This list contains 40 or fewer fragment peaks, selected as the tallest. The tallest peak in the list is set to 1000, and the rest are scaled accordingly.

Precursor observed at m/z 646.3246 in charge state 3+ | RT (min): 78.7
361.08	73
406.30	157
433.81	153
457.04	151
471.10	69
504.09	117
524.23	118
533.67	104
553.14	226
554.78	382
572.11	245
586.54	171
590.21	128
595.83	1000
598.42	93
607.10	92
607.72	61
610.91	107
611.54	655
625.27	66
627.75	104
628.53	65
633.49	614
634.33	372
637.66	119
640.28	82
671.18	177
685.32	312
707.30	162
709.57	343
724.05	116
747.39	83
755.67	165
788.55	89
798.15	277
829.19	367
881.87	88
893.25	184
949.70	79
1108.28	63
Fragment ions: y2 (361.08) | y3 (524.23) | y5 (724.05) | y9 (1108.28) | y9^2 (554.78) | y12^2 (685.32) | b3 (471.10) | b7 (829.19) | b11^2 (607.10) | b13^2 (707.30) | b14^2 (788.55) | b15^2 (881.87) | b10-H2O^2 (533.67) | y10^2 or b11-H2O^2 (598.42) | precursor-H2O^3 (640.28)
Peptide: [TMT6plex]-VAAPSSSPSAEAEYWR
Confidence in the match: good
Formula: C83[13C]4H130N21[15N]O28
Mass error: -0.5 ppm
Intensity explained: 28%
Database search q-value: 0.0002
From protein: Brefeldin A-inhibited guanine nucleotide-exchange protein 3 (Arfgef3, Q3UGY8)
Taxon: Mus musculus
Measured neutral mass: 1935.952 Da
Order not fixed by the main ion series: V1-A3, P8-E11, A12-E13

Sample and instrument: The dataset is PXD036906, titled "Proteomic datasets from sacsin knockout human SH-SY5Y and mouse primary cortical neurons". Source species: Mus musculus. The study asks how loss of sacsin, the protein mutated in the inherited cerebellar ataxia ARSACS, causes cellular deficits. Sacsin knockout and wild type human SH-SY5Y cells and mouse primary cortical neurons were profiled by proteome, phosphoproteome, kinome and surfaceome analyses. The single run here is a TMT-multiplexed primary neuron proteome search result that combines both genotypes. Proteins were digested with trypsin. Fragmented by CID. Fragment tolerance: 0.5 m/z.